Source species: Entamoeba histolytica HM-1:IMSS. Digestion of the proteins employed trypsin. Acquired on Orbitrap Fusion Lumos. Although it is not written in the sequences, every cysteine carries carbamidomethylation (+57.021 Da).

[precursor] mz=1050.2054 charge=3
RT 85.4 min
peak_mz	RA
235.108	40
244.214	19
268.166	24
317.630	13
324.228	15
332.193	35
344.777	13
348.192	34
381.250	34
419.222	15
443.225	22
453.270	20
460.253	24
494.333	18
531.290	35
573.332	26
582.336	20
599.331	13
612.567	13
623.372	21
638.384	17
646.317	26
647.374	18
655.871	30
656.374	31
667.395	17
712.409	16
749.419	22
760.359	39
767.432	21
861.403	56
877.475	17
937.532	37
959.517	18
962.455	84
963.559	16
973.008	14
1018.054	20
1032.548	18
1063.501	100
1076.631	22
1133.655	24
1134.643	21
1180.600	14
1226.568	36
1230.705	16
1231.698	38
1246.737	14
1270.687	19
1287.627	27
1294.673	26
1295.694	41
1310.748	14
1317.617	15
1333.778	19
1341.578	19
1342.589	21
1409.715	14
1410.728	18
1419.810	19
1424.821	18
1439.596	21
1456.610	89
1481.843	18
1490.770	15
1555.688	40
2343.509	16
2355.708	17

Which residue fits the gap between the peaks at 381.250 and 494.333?
The residue mass of leucine or isoleucine (L/I) is 113.084, which matches the gap of 113.083.

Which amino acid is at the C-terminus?
Lysine, written K.

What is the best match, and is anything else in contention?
{"GIPLIEGKEPVLSFLVDDYTTTNDAQGQK": "near certain, 99%"}

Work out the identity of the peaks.
internal SF (235.108), b(3) (268.166), internal IPL (324.228), y(3) (332.193), internal LSF (348.192), b(4) (381.250), y(4)-NH3 (443.225), internal PLIE (453.270), y(4) (460.253), b(5) (494.333), y(5) (531.290), b(6) (623.372), internal PLIEGK (638.384), y(6) (646.317), b(13)^2 (667.395), y(7) (760.359), y(8) (861.403), b(9) (937.532), y(9) (962.455), y(10) (1063.501), b(11) (1133.655), y(11) (1226.568), b(12) (1246.737), b(13) (1333.778), y(12) (1341.578), y(12) M+1 (1342.589), y(13)-NH3 (1439.596), y(13) (1456.610), y(14) (1555.688)

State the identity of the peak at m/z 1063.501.
The signal at m/z 1063.501 corresponds to y(10), namely the last 10 residues (TTTNDAQGQK), charge 1+.

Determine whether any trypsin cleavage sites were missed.
No cut occurred after K8, so the count is 1.